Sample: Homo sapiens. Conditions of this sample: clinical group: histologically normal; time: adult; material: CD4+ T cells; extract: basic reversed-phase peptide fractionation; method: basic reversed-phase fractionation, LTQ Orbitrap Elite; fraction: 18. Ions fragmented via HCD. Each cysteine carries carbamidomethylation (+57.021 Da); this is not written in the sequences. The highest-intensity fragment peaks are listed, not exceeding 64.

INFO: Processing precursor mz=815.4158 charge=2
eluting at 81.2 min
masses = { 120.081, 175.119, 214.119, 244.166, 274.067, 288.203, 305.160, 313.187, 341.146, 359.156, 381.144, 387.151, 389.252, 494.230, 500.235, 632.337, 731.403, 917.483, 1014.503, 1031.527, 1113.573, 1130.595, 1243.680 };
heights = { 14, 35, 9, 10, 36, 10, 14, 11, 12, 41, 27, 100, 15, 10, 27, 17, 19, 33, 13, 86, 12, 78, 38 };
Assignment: [Carbamyl]-DDIIVNWVNETLR (almost certain)
Formula: C71H112N20O24
Species: Homo sapiens
Observed mass: 1628.817 Da
Assigned peaks:
175.119 → y1+
214.119 → int VN
274.067 → b2+
288.203 → y2+
359.156 → a3+
387.151 → b3+
389.252 → y3+
500.235 → b4+
632.337 → y5+
731.403 → y6+
917.483 → y7+
1014.503 → y8-NH3+
1031.527 → y8+
1113.573 → y9-NH3+
1130.595 → y9+
1243.680 → y10+